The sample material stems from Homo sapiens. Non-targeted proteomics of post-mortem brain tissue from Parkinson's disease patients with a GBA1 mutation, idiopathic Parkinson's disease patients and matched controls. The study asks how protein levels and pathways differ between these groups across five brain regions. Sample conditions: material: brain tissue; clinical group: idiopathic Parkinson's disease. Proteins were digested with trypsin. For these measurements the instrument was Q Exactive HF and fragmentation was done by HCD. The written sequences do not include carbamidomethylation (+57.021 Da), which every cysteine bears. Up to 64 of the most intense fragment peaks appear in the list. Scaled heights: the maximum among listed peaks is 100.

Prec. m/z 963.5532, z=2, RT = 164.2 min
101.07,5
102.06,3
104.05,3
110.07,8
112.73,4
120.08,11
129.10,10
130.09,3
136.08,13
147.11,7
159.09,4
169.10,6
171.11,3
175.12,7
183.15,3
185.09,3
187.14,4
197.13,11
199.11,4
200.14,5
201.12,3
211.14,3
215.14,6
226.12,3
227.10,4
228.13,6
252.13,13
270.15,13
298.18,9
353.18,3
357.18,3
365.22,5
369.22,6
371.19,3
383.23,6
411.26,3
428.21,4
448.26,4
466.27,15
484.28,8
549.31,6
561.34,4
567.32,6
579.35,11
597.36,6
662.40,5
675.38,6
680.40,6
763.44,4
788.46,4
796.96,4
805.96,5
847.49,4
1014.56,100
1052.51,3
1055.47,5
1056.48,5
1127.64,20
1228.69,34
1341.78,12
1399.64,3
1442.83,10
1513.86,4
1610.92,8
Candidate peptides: {"LTTPATLTLPEIAASGLTR": 0.99}
Modifications: none
Chemical formula: C85H148N22O28
Monoisotopic mass: 1925.0833 Da
Backbone bonds with an ion: 11 of 18
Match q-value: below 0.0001
From protein: Protein rogdi homolog (ROGDI, Q9GZN7)
Location: 160-178
Protein's organism: Homo sapiens
Neutral mass: 1925.092 Da
Residues whose order the peaks leave open: L1-T2, P10-E11, A13-T18
Ion assignments:
101.07,5 ?
102.06,3 Imm-E
104.05,3 ?
110.07,8 ?
112.73,4 ?
120.08,11 ?
129.10,10 ?
130.09,3 ?
136.08,13 ?
147.11,7 ?
159.09,4 ?
169.10,6 internal PA
171.11,3 internal GL
175.12,7 y1
183.15,3 internal LP-CO
185.09,3 ?
187.14,4 a2
197.13,11 b2-H2O
199.11,4 internal TP
200.14,5 ?
201.12,3 ?
211.14,3 internal LP
215.14,6 b2
226.12,3 ?
227.10,4 internal PE
228.13,6 ?
252.13,13 internal TPA-H2O
270.15,13 internal TPA
298.18,9 b3-H2O
353.18,3 ?
357.18,3 ?
365.22,5 ?
369.22,6 ?
371.19,3 internal TTPA
383.23,6 internal PATL
411.26,3 ?
428.21,4 ?
448.26,4 ?
466.27,15 b5-H2O
484.28,8 b5
549.31,6 ?
561.34,4 ?
567.32,6 b6-H2O
579.35,11 ?
597.36,6 internal PATLTL
662.40,5 ?
675.38,6 y7
680.40,6 b7-H2O
763.44,4 ?
788.46,4 y8
796.96,4 y16-H2O++
805.96,5 y16++
847.49,4 y17-H2O++
1014.56,100 y10
1052.51,3 ?
1055.47,5 ?
1056.48,5 ?
1127.64,20 y11
1228.69,34 y12
1341.78,12 y13
1399.64,3 ?
1442.83,10 y14
1513.86,4 y15
1610.92,8 y16